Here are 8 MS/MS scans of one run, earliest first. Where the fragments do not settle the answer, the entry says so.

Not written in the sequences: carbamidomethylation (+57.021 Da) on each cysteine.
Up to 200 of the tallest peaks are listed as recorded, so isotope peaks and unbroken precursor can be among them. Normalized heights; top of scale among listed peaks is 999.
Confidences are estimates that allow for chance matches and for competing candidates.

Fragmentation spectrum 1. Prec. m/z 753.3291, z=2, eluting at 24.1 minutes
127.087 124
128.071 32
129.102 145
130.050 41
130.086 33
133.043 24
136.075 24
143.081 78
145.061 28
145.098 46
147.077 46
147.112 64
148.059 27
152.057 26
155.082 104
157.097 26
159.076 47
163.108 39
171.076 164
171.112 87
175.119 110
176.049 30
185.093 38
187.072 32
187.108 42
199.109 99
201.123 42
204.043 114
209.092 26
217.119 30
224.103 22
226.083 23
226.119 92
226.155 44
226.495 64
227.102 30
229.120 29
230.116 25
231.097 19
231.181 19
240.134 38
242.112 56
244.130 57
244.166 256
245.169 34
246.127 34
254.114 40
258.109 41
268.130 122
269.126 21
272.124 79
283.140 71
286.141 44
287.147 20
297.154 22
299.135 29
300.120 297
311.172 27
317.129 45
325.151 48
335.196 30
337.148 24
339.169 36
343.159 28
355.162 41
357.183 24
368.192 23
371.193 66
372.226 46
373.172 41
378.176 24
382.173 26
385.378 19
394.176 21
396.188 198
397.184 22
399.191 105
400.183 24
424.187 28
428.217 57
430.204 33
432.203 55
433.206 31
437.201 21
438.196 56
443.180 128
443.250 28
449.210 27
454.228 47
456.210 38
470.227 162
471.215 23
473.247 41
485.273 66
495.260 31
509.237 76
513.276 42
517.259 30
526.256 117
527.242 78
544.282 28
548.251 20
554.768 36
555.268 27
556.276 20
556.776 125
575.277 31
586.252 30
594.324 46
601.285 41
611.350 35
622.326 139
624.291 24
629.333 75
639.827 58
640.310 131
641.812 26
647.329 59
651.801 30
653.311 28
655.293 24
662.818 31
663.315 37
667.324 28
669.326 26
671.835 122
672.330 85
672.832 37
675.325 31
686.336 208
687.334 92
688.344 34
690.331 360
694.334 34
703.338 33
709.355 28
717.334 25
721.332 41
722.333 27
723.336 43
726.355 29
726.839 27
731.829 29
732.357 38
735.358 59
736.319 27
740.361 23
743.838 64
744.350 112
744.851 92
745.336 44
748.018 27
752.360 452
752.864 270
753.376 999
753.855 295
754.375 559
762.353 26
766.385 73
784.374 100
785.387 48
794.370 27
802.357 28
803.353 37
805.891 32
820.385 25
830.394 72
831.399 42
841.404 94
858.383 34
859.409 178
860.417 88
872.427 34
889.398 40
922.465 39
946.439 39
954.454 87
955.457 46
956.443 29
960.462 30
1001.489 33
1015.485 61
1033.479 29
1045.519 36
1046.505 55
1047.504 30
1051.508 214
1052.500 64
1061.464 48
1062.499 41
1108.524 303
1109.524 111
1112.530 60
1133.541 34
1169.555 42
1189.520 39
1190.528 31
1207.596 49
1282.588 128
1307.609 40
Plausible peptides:
- (carb)-CLQSDPDSKPCR: tentative
Peak labels:
* 133.043 = Imm-C(cam)
* 175.119 = y1
* 176.049 = a1
* 204.043 = b1
* 317.129 = b2
* 373.172 = y6-17^2+
* 430.204 = y7^2+
* 432.203 = y3
* 433.206 = y3 M+1
* 586.252 = b10^2+
* 647.329 = y5
* 651.801 = y11^2+
* 744.350 = y6-18
* 745.336 = y6-17
* 762.353 = y6
* 841.404 = y7-18
* 859.409 = y7
* 860.417 = y7 M+1
* 1061.464 = y9
* 1189.520 = y10
* 1190.528 = y10 M+1

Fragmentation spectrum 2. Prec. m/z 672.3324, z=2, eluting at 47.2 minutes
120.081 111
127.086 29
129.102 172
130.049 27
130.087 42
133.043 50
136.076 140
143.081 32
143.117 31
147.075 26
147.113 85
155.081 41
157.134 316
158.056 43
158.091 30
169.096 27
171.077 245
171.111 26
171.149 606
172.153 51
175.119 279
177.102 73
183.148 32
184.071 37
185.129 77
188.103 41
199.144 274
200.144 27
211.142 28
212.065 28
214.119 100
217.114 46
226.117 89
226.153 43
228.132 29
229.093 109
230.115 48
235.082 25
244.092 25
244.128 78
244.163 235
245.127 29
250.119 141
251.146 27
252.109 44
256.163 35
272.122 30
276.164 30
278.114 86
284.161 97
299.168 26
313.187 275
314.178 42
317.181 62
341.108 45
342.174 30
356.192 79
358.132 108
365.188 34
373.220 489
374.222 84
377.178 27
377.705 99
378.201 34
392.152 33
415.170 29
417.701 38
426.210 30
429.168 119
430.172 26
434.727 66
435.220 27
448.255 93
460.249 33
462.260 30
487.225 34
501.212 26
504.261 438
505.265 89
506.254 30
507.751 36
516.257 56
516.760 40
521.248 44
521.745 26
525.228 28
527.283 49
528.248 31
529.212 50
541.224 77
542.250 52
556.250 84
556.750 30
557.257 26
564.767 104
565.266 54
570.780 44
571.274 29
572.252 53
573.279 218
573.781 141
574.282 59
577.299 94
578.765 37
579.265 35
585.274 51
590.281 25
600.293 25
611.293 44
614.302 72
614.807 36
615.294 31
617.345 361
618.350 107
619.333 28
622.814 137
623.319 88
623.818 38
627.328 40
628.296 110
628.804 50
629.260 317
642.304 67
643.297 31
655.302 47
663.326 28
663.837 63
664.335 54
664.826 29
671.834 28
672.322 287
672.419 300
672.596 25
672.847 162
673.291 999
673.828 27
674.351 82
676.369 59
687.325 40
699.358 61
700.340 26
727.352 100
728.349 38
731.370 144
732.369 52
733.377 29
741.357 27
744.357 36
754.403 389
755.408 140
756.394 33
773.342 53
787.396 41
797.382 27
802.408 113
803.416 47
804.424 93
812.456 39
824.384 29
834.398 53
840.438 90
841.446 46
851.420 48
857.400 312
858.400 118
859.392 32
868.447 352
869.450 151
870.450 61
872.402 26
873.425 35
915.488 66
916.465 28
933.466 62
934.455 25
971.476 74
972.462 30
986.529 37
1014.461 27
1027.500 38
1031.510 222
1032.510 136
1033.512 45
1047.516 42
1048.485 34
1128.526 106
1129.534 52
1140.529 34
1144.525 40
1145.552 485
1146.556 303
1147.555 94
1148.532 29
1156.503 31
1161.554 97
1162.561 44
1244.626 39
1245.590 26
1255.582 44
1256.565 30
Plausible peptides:
- (carb)-NAEALAGPDTSVR: tentative
Peak labels:
* 158.056 = b1
* 158.091 = y1-17
* 175.119 = y1
* 212.065 = b2-17
* 229.093 = b2
* 341.108 = b3-17
* 358.132 = b3
* 429.168 = b4
* 430.172 = b4 M+1
* 462.260 = y4
* 525.228 = b5-17
* 542.250 = b5
* 577.299 = y5
* 663.326 = prec-18^2+
* 674.351 = y6
* 731.370 = y7
* 732.369 = y7 M+1
* 733.377 = y7 M+2
* 802.408 = y8
* 803.416 = y8 M+1
* 915.488 = y9
* 986.529 = y10

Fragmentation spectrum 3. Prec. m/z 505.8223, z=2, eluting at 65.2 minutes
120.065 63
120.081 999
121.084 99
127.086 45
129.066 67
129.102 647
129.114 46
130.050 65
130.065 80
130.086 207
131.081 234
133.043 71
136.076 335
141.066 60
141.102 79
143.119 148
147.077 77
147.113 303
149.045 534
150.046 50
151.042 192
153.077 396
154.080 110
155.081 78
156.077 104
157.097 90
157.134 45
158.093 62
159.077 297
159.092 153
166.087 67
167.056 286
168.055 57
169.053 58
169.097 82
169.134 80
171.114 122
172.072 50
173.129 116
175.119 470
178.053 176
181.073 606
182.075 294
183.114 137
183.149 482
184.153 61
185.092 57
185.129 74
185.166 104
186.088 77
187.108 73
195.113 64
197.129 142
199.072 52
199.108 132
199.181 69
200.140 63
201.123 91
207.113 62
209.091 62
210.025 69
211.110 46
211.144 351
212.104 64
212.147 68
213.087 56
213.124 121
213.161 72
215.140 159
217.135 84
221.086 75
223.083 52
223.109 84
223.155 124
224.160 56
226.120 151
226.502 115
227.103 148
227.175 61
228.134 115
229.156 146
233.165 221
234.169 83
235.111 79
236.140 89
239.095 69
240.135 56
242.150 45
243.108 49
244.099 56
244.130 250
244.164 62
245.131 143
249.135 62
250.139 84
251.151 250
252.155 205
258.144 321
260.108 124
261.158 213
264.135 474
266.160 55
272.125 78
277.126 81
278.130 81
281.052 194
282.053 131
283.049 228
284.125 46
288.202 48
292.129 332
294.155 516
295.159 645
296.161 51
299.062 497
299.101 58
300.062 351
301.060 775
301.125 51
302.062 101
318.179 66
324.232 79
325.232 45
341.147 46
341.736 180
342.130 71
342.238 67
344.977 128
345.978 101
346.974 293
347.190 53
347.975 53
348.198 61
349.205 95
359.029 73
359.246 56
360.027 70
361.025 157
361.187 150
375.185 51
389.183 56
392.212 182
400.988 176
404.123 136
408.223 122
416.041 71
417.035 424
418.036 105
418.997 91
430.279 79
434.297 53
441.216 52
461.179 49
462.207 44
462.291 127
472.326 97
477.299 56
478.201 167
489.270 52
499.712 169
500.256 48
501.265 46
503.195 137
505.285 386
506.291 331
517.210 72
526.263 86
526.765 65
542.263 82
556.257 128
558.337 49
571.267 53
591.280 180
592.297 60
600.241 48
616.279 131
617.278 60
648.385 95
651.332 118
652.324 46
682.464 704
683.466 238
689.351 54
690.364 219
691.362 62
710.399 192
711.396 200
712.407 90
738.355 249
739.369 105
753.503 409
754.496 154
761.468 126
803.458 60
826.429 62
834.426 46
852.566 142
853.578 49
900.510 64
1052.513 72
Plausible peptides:
- SAVAPLLLAR: fair
Peak labels:
* 129.114 = Imm-R
* 131.081 = a2
* 141.066 = b2-18
* 158.093 = y1-17
* 159.077 = b2
* 175.119 = y1
* 240.135 = b3-18
* 258.144 = b3
* 341.736 = y6^2+
* 342.238 = y6^2+ M+1
* 359.246 = y3
* 408.223 = b5-18
* 472.326 = y4
* 682.464 = y6
* 683.466 = y6 M+1
* 753.503 = y7
* 852.566 = y8

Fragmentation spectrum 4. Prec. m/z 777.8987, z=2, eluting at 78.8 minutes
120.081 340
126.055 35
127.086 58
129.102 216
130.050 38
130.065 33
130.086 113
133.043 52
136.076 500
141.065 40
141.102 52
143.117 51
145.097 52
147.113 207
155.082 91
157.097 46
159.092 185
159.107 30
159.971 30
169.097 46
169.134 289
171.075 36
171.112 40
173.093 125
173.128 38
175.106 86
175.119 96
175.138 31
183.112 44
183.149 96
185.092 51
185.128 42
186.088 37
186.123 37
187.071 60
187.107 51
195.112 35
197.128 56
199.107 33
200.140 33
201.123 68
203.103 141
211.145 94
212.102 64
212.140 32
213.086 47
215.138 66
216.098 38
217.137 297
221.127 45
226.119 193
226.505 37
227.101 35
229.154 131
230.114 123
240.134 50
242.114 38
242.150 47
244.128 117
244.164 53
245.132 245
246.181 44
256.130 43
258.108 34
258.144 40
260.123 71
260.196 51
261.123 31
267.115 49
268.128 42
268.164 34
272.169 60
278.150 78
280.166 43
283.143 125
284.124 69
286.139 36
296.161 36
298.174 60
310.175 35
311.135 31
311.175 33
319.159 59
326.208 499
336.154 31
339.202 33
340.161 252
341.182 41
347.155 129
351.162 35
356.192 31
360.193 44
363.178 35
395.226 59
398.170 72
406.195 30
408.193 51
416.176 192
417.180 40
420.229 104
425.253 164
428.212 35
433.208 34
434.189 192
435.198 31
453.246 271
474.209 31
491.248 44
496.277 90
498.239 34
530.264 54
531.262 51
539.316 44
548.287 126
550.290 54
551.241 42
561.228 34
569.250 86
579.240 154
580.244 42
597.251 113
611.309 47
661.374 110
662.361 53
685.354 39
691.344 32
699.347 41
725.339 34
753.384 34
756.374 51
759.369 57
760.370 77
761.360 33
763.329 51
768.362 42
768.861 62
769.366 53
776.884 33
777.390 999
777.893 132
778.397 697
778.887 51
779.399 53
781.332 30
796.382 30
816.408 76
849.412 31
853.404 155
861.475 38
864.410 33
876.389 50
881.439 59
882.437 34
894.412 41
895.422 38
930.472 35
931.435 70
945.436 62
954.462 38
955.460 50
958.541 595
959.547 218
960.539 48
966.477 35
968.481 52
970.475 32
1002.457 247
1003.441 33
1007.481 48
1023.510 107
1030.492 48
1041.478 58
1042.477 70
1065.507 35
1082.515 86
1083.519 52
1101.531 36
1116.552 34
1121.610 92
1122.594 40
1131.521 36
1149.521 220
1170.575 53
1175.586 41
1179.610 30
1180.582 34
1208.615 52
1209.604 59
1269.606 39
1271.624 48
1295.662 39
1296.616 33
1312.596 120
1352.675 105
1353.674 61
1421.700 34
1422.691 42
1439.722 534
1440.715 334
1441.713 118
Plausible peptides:
- TALWNSQMQALYK selected as M+1: tentative
Peak labels:
* 129.102 = y1-18
* 130.086 = y1-17
* 136.076 = Imm-Y
* 145.097 = a2
* 147.113 = y1
* 155.082 = b2-18
* 159.092 = Imm-W
* 173.093 = b2
* 268.164 = b3-18
* 310.175 = y2
* 691.344 = y11^2+
* 753.384 = y6
* 768.861 = prec-17^2+
* 769.366 = prec-17^2+ M+1
* 777.390 = prec^2+
* 777.893 = prec^2+ M+1
* 864.410 = y7-17
* 881.439 = y7
* 882.437 = y7 M+1
* 968.481 = y8
* 1042.477 = b9-18
* 1065.507 = y9-17
* 1082.515 = y9
* 1083.519 = y9 M+1
* 1131.521 = b10

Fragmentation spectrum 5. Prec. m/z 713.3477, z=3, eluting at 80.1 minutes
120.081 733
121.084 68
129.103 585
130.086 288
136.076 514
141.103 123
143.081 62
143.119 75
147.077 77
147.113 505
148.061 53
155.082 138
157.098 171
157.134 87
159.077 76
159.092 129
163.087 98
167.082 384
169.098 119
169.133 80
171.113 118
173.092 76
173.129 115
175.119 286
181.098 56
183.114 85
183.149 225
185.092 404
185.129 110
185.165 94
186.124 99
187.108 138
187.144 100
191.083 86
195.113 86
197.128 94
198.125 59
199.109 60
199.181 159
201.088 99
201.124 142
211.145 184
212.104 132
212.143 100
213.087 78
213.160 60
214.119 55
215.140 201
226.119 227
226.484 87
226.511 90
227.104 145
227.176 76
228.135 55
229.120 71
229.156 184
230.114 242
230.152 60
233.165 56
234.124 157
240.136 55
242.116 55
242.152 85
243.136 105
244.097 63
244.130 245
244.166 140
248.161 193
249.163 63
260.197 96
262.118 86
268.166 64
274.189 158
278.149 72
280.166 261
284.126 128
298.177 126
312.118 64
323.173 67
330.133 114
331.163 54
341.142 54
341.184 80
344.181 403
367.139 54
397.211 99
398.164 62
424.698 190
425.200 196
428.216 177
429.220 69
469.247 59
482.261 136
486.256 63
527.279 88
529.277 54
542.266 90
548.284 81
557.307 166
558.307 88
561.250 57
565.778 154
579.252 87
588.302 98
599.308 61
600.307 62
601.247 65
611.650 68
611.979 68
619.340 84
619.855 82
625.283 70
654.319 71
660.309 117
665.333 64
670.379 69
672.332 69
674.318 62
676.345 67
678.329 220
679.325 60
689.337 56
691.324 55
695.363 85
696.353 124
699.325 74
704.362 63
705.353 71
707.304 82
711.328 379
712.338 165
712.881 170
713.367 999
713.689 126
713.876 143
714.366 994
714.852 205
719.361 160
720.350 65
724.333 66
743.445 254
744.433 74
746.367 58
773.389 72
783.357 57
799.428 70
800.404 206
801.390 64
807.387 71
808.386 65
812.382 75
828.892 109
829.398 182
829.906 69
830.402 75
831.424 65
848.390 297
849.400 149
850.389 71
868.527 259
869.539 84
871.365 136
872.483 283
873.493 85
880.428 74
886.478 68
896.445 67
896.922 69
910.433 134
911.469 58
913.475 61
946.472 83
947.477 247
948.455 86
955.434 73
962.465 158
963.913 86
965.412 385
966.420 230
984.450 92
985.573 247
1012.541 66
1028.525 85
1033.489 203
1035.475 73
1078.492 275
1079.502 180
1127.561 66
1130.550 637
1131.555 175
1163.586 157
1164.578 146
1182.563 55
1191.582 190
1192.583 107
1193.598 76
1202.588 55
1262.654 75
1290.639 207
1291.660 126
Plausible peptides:
- (carb)-FDYRPQDLIVHGGDYATK: fair
Peak labels:
* 120.081 = Imm-F
* 121.084 = Imm-F M+1
* 129.103 = y1-18
* 130.086 = y1-17
* 136.076 = Imm-Y
* 147.113 = y1
* 163.087 = a1
* 191.083 = b1
* 230.152 = y2-18
* 248.161 = y2
* 249.163 = y2 M+1
* 367.139 = internal-HGGD
* 424.698 = y8^2+
* 425.200 = y8^2+ M+1
* 482.261 = y4
* 611.650 = y16^3+
* 705.353 = b11-18^2+
* 711.328 = y7
* 712.338 = y7 M+1
* 828.892 = b14^2+
* 829.398 = b14^2+ M+1
* 829.906 = b14^2+ M+2
* 830.402 = b14^2+ M+3
* 848.390 = y8
* 849.400 = y8 M+1
* 850.389 = b6
* 910.433 = b15^2+
* 965.412 = b7
* 966.420 = b7 M+1
* 1078.492 = b8
* 1079.502 = b8 M+1
* 1163.586 = a9
* 1191.582 = b9
* 1192.583 = b9 M+1
* 1262.654 = a10
* 1290.639 = b10

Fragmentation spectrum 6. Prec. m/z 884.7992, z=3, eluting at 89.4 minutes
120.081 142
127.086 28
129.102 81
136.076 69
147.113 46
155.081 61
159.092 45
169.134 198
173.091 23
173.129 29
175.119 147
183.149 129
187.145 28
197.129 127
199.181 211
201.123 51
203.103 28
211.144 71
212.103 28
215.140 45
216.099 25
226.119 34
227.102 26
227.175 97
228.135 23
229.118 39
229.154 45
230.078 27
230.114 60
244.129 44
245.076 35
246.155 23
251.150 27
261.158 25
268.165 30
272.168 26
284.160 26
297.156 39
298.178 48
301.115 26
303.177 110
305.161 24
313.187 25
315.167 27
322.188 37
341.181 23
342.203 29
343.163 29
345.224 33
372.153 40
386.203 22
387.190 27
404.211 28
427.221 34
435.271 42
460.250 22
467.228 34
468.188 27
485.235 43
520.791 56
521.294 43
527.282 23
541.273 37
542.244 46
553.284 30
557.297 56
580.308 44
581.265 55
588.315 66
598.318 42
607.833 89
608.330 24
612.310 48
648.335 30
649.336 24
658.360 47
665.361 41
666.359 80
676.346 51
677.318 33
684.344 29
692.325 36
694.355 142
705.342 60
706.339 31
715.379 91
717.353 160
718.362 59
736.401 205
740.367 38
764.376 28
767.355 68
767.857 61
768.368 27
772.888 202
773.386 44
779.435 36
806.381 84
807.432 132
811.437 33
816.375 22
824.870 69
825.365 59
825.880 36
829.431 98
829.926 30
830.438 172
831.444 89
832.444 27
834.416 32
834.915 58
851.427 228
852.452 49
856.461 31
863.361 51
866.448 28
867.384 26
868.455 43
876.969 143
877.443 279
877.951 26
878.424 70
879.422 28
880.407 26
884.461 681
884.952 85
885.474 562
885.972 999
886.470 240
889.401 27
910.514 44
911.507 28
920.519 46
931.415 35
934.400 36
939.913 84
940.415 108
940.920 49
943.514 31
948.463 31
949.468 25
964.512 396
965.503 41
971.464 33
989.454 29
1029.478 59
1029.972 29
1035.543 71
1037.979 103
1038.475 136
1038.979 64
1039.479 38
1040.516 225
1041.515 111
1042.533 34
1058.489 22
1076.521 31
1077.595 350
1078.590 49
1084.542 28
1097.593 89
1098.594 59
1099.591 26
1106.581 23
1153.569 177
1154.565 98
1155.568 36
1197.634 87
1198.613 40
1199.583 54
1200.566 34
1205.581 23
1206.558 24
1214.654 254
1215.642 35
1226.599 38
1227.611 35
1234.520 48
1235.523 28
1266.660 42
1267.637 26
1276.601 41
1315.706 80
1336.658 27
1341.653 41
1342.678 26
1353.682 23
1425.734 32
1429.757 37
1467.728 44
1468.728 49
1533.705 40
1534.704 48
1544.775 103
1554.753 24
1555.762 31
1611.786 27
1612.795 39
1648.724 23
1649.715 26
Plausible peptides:
- IIGATAHFVTADLDEGPIIEQDVAR selected as M+1: good
Share of listed intensity explained: 17%
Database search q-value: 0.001
Peak labels:
* 120.081 = Imm-F
* 175.119 = y1
* 199.181 = a2
* 227.175 = b2
* 246.155 = y2
* 345.224 = y3
* 460.250 = y4
* 520.791 = y9^2+
* 521.294 = y9^2+ M+1
* 588.315 = y5
* 717.353 = y6
* 718.362 = y6 M+1
* 830.438 = y7
* 831.444 = y7 M+1
* 832.444 = y7 M+2
* 884.461 = prec^3+
* 910.514 = b9
* 943.514 = y8
* 1097.593 = y10
* 1098.594 = y10 M+1
* 1099.591 = y10 M+2
* 1197.634 = b12
* 1425.734 = b14

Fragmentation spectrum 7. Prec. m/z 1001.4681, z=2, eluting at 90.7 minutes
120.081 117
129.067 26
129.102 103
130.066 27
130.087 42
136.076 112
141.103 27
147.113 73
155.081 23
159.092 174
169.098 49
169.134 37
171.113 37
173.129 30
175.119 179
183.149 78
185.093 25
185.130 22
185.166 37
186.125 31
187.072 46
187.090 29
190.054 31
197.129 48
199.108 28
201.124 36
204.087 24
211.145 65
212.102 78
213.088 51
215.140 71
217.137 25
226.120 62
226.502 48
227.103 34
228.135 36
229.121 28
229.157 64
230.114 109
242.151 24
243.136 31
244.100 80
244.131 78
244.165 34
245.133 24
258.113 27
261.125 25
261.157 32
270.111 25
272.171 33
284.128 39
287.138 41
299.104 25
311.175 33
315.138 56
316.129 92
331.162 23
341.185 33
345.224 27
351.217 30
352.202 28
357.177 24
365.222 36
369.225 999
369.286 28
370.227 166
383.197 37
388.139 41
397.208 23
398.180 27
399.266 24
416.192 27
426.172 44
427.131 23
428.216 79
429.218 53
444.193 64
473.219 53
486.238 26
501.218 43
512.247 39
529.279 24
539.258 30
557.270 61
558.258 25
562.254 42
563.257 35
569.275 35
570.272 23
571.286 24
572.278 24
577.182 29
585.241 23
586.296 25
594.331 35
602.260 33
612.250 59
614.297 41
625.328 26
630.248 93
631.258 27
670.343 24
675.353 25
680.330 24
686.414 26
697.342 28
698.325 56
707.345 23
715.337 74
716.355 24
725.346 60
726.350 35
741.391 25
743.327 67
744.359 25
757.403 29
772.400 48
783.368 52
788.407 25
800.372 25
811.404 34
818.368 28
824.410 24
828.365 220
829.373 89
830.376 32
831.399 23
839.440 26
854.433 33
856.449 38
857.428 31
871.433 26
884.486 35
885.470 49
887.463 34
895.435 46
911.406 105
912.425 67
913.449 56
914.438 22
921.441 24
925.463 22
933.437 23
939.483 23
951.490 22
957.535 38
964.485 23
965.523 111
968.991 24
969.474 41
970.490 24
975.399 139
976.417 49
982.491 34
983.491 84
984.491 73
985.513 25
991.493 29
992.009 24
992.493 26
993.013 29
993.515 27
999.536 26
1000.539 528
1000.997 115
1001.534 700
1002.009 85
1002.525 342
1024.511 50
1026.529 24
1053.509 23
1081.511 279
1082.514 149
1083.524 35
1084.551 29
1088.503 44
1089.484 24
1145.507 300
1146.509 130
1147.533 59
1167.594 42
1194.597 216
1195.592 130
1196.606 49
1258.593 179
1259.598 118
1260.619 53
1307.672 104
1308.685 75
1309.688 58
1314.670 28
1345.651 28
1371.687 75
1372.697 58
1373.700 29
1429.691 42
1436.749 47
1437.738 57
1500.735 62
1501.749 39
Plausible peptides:
- GEGAWEILGIM(ox)PCSDPPR selected as M+1: firm
Share of listed intensity explained: 38%
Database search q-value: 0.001
Peak labels:
* 159.092 = Imm-W
* 175.119 = y1
* 187.072 = b2
* 272.171 = y2
* 351.217 = y3-18
* 352.202 = y3-17
* 369.225 = y3
* 370.227 = y3 M+1
* 501.218 = b5
* 571.286 = y5
* 602.260 = a6
* 612.250 = b6-18
* 630.248 = b6
* 715.337 = a7
* 743.327 = b7
* 828.365 = y7
* 829.373 = y7 M+1
* 830.376 = y7 M+2
* 895.435 = b9-18
* 911.406 = y8-64
* 913.449 = b9
* 975.399 = y8
* 1026.529 = b10
* 1081.511 = y10-64
* 1082.514 = y10-64 M+1
* 1083.524 = y10-64 M+2
* 1088.503 = y9
* 1145.507 = y10
* 1146.509 = y10 M+1
* 1194.597 = y11-64
* 1195.592 = y11-64 M+1
* 1258.593 = y11
* 1259.598 = y11 M+1
* 1307.672 = y12-64
* 1308.685 = y12-64 M+1
* 1309.688 = y12-64 M+2
* 1371.687 = y12
* 1372.697 = y12 M+1
* 1373.700 = y12 M+2
* 1500.735 = y13
* 1501.749 = y13 M+1

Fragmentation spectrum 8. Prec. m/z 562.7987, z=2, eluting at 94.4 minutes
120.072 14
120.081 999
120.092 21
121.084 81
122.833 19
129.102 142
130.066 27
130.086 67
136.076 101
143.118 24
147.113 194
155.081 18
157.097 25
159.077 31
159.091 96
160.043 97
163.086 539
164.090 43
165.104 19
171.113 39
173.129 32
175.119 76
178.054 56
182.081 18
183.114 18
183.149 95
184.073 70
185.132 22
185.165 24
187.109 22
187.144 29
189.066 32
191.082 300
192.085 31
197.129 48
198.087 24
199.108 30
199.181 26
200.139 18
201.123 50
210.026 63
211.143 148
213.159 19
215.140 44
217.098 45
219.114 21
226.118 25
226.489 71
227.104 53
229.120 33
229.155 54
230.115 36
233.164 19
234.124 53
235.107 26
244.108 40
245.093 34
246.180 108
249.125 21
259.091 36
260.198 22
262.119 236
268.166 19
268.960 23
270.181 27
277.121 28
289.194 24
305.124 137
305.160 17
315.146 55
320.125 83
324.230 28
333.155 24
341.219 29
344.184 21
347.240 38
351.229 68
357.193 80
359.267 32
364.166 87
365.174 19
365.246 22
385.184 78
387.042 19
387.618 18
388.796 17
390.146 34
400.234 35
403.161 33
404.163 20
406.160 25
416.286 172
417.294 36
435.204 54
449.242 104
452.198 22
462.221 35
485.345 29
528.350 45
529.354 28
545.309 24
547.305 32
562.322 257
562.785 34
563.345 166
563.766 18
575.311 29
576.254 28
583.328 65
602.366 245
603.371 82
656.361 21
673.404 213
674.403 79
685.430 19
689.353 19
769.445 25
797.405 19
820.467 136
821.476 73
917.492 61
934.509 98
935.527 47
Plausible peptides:
- (carb)-FNFAWGLVK: good
Share of listed intensity explained: 56%
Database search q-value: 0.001
Peak labels:
* 120.081 = Imm-F
* 121.084 = Imm-F M+1
* 129.102 = y1-18
* 130.086 = y1-17
* 143.118 = internal-GL-28
* 147.113 = y1
* 159.091 = Imm-W
* 163.086 = a1
* 164.090 = a1 M+1
* 171.113 = internal-GL
* 185.165 = internal-LV-28
* 191.082 = b1
* 192.085 = b1 M+1
* 213.159 = internal-LV
* 219.114 = internal-FA
* 229.155 = y2-17
* 234.124 = internal-NF-28
* 244.108 = internal-WG
* 246.180 = y2
* 262.119 = internal-NF
* 270.181 = internal-GLV
* 305.124 = b2
* 315.146 = internal-AWG
* 333.155 = internal-NFA
* 357.193 = internal-WGL
* 359.267 = y3
* 416.286 = y4
* 452.198 = b3
* 602.366 = y5
* 603.371 = y5 M+1
* 673.404 = y6
* 674.403 = y6 M+1
* 820.467 = y7
* 821.476 = y7 M+1
* 917.492 = y8-17
* 934.509 = y8

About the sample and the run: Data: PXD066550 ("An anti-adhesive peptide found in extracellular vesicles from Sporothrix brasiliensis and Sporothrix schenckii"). Species: Sporothrix sp. Extracellular vesicles were isolated from two sporotrichosis agents, Sporothrix brasiliensis and Sporothrix schenckii, grown on solid medium, and their protein cargo was characterised by label-free proteomics to find shared and species-specific components. Three biological replicates per species were run, mostly in technical duplicate. Proteins were digested with trypsin. Acquisition details: instrument Orbitrap Exploris 480, fragmentation HCD.